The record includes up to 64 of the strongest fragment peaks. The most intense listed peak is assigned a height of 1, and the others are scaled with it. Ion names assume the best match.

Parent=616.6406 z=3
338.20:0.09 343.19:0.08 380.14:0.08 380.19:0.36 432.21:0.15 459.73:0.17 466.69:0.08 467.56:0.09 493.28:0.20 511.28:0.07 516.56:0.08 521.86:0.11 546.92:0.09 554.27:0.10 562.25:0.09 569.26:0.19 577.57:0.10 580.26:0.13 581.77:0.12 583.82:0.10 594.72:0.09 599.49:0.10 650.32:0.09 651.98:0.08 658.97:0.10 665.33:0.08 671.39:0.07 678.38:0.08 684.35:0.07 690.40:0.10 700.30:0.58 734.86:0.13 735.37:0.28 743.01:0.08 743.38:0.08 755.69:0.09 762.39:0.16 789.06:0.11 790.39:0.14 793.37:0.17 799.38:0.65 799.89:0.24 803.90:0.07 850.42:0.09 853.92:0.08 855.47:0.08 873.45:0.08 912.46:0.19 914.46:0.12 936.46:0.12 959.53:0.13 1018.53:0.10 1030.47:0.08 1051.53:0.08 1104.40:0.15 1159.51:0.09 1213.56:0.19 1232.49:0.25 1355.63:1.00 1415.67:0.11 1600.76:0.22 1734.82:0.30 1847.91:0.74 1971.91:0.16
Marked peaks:
mz,ion
432.21,y3 +PC(+57.02)R
569.26,y4 +H
700.30,y5 +M
799.38,y6 +V
912.46,y7 +I
1159.51,y9 +SC(+57.02)
580.26,y9²⁺
1355.63,y11 +PV
734.86,y12²⁺ +L
1734.82,y14 +HE
380.19,b3 +LHE
493.28,b4 +L
936.46,b8
790.39,y13-H2O²⁺
671.39,b6-H2O
459.73,b8-H2O²⁺
1847.91,precursor
ID: LHELPVSC(+57.02)IVMHPC(+57.02)R [98%]
Modified residues: carbamidomethylation on C8 and carbamidomethylation on C14 | Theoretical neutral mass: 1846.9005 Da | Precursor mass error: -0.3 ppm | Explained intensity: 50% | Backbone bonds with an ion: 9 of 14 | From protein: Sperm-associated antigen 16 protein (Spag16, Q8K450) | Neutral mass: 1846.900 Da | Residues whose order the peaks leave open: H2-E3, P5-V6, S7-C8, P13-R15

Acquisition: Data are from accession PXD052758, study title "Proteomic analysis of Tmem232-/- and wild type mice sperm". Origin (species): Mus musculus. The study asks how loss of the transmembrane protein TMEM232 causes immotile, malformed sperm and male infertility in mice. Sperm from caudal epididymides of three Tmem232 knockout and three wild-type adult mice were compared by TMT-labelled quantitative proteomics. Recorded for this sample: material: sperm from caudal epididymis; time: 8 weeks old; multiplexed genotypes: Tmem232 knockout and wild type. Proteolytic enzyme: trypsin. Which instrument? timsTOF Pro. Fragment peaks have been charge-reduced to 1+ wherever their charge could be determined.